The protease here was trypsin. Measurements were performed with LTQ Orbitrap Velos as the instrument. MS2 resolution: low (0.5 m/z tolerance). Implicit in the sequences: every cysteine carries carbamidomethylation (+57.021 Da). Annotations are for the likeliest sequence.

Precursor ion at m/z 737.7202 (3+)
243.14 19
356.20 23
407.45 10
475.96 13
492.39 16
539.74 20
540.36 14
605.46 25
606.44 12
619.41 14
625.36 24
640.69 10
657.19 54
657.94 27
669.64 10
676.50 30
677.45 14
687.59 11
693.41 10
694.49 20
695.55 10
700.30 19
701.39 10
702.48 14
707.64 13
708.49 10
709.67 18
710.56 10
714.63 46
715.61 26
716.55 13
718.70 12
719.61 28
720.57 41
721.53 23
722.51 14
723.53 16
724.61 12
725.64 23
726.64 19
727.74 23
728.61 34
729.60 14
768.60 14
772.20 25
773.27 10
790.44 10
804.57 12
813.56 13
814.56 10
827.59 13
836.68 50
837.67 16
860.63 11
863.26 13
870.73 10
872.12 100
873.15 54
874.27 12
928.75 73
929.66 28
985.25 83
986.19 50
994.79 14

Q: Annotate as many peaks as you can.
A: y4 = 492.39, y5 = 605.46, y6 = 676.50, y7 = 813.56, y12 2+ = 714.63, y13 2+ = 772.20, y14 2+ = 836.68, y15 2+ = 872.12, y16 2+ = 928.75, y17 2+ = 985.25, y17 3+ = 657.19, b2 = 243.14, b3 = 356.20, b5 = 540.36, b6 = 669.64, b13 2+ = 768.60, b15 2+ = 860.63, b12 2+ or y18 3+ = 700.30, y5 isotope = 606.44, y6 isotope = 677.45

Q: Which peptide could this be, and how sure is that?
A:
1. IELLAEDFSDKHHALFLGR: confident, 99%

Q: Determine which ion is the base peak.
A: That's y15 2+ at m/z 872.12, in other words the last 15 residues (AEDFSDKHHALFLGR), charge 2+.